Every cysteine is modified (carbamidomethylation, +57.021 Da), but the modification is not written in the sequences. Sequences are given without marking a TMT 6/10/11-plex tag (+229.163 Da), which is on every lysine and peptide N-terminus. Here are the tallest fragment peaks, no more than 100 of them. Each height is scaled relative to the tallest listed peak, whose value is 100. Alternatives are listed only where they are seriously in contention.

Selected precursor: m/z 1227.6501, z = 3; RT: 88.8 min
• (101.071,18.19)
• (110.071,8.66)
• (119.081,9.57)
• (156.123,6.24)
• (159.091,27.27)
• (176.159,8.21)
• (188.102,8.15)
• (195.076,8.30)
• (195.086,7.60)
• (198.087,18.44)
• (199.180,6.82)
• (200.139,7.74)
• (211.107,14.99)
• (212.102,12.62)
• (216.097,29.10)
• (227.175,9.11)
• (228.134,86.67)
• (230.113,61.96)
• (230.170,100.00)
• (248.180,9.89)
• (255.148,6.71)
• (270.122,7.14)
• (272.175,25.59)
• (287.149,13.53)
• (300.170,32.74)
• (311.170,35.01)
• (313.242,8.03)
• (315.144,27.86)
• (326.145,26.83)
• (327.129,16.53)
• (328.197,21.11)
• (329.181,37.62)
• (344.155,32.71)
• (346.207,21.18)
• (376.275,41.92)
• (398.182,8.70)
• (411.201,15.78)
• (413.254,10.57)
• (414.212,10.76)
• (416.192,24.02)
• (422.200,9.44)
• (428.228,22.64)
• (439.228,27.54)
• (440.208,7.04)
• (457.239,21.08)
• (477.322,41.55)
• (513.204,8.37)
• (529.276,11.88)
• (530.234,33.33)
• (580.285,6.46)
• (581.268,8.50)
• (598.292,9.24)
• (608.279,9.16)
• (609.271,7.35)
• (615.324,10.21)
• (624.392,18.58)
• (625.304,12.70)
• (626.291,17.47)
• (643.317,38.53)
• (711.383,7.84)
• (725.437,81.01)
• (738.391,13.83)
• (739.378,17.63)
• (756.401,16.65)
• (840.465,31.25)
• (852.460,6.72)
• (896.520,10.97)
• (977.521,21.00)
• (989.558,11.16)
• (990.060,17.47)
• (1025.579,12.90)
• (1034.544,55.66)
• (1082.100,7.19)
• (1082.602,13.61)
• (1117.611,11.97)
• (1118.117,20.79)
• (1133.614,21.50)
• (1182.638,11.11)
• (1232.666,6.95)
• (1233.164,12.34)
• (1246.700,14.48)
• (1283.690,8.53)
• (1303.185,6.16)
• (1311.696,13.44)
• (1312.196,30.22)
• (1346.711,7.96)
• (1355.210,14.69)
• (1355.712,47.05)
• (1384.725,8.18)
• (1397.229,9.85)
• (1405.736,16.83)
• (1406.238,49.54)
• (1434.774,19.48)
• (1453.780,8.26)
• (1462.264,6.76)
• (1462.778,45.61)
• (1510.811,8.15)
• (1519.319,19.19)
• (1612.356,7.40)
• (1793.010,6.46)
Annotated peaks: 230.170 intact tag | 725.437 y4 | 1034.544 y7 | 1406.238 y22^2+ isotope | 376.275 y1 | 477.322 y2 | 840.465 y5 | 1312.196 y20^2+ isotope | 159.091 W immonium | 428.228 internal QWL | 1133.614 y8 | 977.521 y6 | 1118.117 y16^2+ isotope | 1434.774 y11 | 624.392 y3 | 101.071 Q immonium | 990.060 y13^2+ isotope | 1405.736 y22^2+ | 1355.210 y21^2+ | 1246.700 y9 | 1082.602 y15^2+ isotope | 1311.696 y20^2+ | 1233.164 y18^2+ isotope | 1117.611 y16^2+ | 989.558 y13^2+ | 896.520 y12^2+ | 413.254 internal WLL | 1397.229 y22-NH3^2+ | 110.071 H immonium | 1082.100 y15^2+ | 1232.666 y18^2+ | 1303.185 y20-NH3^2+
ID: TQWLLTSGTTEANAWKSTLVGHDTFTK
Assignment confidence: 0.90
Modifications: only the fixed ones | Elemental formula: C158[13C]12H265N38[15N]3O49 | Cleavages seen: 18 of 26 | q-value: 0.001 | From protein: Streptavidin (P22629) | Residues: 130-156 | Species: Streptomyces avidinii | Measured neutral mass: 3679.928 Da | Stretches of unproven order: T1-L5, G8-T9, T10-E11, N13-A14, S17-T18

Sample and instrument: Species of origin: Mus musculus. Sample conditions: material: CD4+ T cell blasts; extract: streptavidin affinity purification; mixed: p110δ-AviTag vs control pull-down, unstimulated vs TCR-stimulated. For digestion, trypsin was used. Fragmentation by HCD; spectra measured on Q Exactive Plus.